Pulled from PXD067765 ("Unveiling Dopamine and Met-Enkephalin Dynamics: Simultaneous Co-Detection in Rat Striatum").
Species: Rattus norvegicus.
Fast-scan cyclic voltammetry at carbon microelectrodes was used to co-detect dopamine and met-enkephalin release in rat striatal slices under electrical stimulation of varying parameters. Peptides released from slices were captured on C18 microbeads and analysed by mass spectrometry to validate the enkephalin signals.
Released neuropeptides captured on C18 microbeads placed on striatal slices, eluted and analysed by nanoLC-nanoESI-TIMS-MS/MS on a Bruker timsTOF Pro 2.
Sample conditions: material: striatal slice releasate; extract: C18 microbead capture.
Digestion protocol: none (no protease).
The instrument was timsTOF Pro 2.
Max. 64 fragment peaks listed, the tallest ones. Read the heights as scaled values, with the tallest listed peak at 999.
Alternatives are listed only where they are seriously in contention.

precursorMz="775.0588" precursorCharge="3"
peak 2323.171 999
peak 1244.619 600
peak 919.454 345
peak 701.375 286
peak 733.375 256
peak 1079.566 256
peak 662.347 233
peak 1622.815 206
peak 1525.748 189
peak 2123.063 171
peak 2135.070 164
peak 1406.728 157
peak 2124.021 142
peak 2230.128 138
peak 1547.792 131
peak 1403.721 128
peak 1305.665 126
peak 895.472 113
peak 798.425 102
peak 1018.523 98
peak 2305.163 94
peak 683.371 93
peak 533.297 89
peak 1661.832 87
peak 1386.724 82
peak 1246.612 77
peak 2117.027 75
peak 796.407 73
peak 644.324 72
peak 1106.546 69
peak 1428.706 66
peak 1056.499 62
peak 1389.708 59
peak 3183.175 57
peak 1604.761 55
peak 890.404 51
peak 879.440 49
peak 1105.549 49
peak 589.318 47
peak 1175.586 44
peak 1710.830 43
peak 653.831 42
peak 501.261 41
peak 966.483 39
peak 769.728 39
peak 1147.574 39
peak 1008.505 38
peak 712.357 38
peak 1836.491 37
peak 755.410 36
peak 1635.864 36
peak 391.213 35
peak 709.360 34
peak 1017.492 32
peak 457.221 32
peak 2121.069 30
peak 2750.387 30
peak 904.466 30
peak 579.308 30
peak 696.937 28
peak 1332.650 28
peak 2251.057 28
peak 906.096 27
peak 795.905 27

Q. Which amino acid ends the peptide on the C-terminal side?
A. Glycine, symbol G.

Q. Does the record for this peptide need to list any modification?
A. None to report.

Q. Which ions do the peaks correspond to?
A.
ion	m/z
p	2323.171
y11	1244.619
y8	919.454
b7	701.375
y7	733.375
b11	1079.566
y6	662.347
y15	1622.815
y14	1525.748
y20	2123.063
b20	2135.070
b21-H2O	2230.128
b13	1305.665
b9	895.472
b8	798.425
y9	1018.523
b7-H2O	683.371
y5	533.297
b16	1661.832
b14-H2O	1386.724
b20-H2O	2117.027
y6-H2O	644.324
y13	1428.706
y15-H2O	1604.761
y21^2	1105.549
y9-NH3^2	501.261
y10	1147.574
b19-H2O^2	1008.505
b8-NH3^2	391.213
b19^2	1017.492
b15^2	795.905

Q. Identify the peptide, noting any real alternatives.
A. LSPKSTSPPPSPEVWAESRTLG 99%

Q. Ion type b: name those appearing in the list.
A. b7, b8, b9, b11, b13, b15, b16, b19 and b20.

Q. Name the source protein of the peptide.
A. Dematin actin binding protein (Dmtn, A0A8I6AT61), residues 86 to 107; number of other genes with the same peptide: 1.